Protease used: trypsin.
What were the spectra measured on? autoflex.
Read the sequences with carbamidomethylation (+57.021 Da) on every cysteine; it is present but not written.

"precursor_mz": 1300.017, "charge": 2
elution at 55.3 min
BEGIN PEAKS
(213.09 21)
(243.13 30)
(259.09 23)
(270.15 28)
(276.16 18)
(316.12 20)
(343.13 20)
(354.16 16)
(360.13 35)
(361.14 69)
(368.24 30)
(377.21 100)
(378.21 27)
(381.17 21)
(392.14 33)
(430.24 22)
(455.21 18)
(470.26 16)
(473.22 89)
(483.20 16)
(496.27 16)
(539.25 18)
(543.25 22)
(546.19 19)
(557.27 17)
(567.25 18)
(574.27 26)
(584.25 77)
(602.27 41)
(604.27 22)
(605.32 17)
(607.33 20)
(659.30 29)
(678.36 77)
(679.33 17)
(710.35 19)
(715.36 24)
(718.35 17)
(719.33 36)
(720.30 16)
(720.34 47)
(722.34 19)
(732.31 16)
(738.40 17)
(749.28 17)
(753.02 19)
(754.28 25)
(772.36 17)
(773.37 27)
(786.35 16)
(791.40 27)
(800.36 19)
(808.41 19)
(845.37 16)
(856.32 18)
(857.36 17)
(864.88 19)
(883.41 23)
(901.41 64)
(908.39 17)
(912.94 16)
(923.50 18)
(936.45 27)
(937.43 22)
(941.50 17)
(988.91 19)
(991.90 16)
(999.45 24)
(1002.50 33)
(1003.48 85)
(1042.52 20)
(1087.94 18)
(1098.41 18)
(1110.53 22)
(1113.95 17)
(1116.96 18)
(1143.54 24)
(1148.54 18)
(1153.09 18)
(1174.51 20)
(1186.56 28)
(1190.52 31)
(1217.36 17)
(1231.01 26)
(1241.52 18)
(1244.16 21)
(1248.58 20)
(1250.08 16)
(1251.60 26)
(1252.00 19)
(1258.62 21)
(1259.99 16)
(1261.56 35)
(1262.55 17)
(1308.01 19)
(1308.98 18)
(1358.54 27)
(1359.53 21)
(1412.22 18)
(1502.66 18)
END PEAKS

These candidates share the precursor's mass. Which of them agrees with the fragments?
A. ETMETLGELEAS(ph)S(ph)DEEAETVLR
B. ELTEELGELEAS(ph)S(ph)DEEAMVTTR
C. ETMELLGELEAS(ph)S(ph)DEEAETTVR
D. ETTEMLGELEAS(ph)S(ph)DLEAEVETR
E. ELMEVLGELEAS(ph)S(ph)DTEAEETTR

ELTEELGELEAS(ph)S(ph)DEEAMVTTR (B). Number of matched b and y ions: 0 for A, 12 for B, 2 for C, 1 for D and 5 for E.

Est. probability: 99%
Interpreted peaks: y3 at 377.21; b4 at 473.22; y6 at 678.36; b5-H2O at 584.25; b8 at 901.41; b5 at 602.27; b2 at 243.13; y12-H3PO4 at 1358.54; y8 at 936.45; a5 at 574.27; b10 at 1143.54; b6 at 715.36; b8-H2O at 883.41; y5 at 607.33; b4-H2O at 455.21; y2 at 276.16; b7 at 772.36